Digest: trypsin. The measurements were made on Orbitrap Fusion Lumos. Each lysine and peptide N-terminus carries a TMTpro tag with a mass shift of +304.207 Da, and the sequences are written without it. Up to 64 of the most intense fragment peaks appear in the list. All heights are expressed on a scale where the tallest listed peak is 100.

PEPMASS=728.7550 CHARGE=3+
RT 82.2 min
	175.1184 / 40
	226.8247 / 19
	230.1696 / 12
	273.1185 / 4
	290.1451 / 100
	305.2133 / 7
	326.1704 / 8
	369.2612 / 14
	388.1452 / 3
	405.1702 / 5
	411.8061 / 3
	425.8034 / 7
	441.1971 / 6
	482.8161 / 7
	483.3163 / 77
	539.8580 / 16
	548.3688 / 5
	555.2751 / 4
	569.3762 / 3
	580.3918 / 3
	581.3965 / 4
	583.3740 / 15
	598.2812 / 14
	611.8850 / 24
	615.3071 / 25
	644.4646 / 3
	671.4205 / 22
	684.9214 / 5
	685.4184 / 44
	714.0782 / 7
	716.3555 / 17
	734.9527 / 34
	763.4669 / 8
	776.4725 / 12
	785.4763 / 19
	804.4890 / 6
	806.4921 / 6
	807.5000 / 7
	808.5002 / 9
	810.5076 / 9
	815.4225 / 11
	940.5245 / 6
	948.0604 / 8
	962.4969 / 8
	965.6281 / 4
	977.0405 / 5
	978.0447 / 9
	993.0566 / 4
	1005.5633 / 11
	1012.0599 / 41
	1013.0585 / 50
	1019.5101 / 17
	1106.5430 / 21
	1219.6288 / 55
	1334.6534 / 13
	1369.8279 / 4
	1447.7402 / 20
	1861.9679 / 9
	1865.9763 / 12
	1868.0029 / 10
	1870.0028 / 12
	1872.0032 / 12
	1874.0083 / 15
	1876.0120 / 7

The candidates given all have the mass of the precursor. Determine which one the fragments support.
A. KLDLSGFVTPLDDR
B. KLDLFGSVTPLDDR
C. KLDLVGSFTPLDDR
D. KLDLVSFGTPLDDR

KLDLSGFVTPLDDR, listed as A.

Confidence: 0.99
Marked peaks:
175.12 y(1)
273.12 y(2)-NH3
290.15 y(2)
305.21 whole tag
326.17 int PLD
369.26 b(1)^2+
388.15 y(3)-NH3
405.17 y(3)
425.80 b(2)^2+
441.20 int PLDD
483.32 b(3)^2+
539.86 b(4)^2+
583.37 b(5)^2+
598.28 y(5)-NH3
611.89 b(6)^2+
615.31 y(5)
685.42 b(7)^2+
716.36 y(6)
734.95 b(8)^2+
776.47 b(9)-H2O^2+
785.48 b(9)^2+
815.42 y(7)
948.06 b(12)^2+
962.50 y(8)
965.63 b(3)
1005.56 b(13)^2+
1019.51 y(9)
1106.54 y(10)
1219.63 y(11)
1334.65 y(12)
1369.83 b(7)
1447.74 y(13)